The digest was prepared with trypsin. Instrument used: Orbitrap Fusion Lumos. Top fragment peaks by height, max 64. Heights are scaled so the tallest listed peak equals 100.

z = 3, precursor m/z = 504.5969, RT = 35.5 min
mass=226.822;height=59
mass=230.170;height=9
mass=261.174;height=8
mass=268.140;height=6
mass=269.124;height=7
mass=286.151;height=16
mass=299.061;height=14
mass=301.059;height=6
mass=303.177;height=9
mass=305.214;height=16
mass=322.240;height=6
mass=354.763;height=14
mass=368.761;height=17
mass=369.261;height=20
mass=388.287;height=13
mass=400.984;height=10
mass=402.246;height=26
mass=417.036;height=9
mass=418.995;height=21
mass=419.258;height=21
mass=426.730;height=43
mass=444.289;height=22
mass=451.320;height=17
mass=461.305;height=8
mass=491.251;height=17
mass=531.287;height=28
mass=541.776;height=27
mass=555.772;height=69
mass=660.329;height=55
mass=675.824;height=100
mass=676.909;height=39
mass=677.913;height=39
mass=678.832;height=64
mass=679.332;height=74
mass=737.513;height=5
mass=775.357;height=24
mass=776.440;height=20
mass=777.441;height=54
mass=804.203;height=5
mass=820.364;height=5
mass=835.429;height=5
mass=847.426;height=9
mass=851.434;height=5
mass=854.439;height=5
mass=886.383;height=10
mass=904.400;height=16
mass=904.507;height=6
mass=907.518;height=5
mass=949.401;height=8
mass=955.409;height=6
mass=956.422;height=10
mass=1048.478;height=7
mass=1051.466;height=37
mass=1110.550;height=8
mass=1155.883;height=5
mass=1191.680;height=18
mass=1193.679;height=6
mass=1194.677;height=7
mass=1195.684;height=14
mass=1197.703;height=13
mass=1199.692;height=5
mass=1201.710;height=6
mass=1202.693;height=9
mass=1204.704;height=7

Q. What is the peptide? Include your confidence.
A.
1. (tmtpro)-RFQ(deam)DEEVQR 99%

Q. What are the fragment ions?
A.
286.151 → y2-NH3
303.177 → y2
305.214 → whole tag
402.246 → y3
426.730 → b4^2
491.251 → b5^2
531.287 → y4
555.772 → b6^2
660.329 → y5
775.357 → y6
835.429 → b4-NH3
886.383 → y7-H2O
904.400 → y7
1051.466 → y8

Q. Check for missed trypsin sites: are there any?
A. It contains 1, located after R1.

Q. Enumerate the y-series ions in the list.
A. y2, y3, y4, y5, y6, y7 and y8.

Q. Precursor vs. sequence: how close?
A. Theoretical m/z = 504.5973, thus error = -0.8 ppm.